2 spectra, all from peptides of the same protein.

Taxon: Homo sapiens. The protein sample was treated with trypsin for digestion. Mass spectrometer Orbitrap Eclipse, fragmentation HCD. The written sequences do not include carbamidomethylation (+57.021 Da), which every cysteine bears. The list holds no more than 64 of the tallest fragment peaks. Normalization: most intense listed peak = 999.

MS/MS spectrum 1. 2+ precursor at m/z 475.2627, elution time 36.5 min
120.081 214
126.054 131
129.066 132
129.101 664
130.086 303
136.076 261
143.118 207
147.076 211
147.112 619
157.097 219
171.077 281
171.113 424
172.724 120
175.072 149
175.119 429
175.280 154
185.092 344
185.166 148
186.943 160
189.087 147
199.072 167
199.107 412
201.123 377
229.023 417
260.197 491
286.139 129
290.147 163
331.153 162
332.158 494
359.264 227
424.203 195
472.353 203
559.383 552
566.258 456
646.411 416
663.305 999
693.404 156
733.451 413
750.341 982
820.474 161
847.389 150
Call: ESSSSLVLK (99%)
Assigned peaks: 129.101 is y1-H2O+; 130.086 is y1-NH3+; 147.112 is y1+; 189.087 is a2+; 199.072 is b2-H2O+; 260.197 is y2+; 359.264 is y3+; 472.353 is y4+; 559.383 is y5+; 646.411 is y6+; 733.451 is y7+; 820.474 is y8+
Likely also present: TPSPFEDR, 2+, precursor 474.72. Ions: 175.119 is y1+; 199.107 is b2+; 286.139 is b3+; 290.147 is y2+; 566.258 is y4+; 663.305 is y5+; 750.341 is y6+; 847.389 is y7+

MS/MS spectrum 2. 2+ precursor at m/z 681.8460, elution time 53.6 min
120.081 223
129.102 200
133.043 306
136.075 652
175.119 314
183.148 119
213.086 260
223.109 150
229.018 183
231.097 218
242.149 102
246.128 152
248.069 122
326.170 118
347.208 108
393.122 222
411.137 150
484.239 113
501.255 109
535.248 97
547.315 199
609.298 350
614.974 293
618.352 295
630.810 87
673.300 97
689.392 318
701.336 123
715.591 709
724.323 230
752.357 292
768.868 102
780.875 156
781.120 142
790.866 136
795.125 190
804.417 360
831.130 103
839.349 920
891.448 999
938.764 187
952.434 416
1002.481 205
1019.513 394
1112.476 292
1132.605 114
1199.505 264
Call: ETLQSDAASLATR (99%)
Assigned peaks: 175.119 is y1+; 213.086 is b2-H2O+; 231.097 is b2+; 326.170 is b3-H2O+; 347.208 is y3+; 501.255 is y10-H2O++; 547.315 is y5+; 618.352 is y6+; 689.392 is y7+; 804.417 is y8+; 891.448 is y9+; 1002.481 is y10-NH3+; 1019.513 is y10+; 1132.605 is y11+
Likely also present: YSCIDDSAFER, 2+, precursor 681.78. Ions: 609.298 is y5+; 724.323 is y6+; 839.349 is y7+; 952.434 is y8+

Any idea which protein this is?
Protein prune homolog 2 (PRUNE2, Q8WUY3).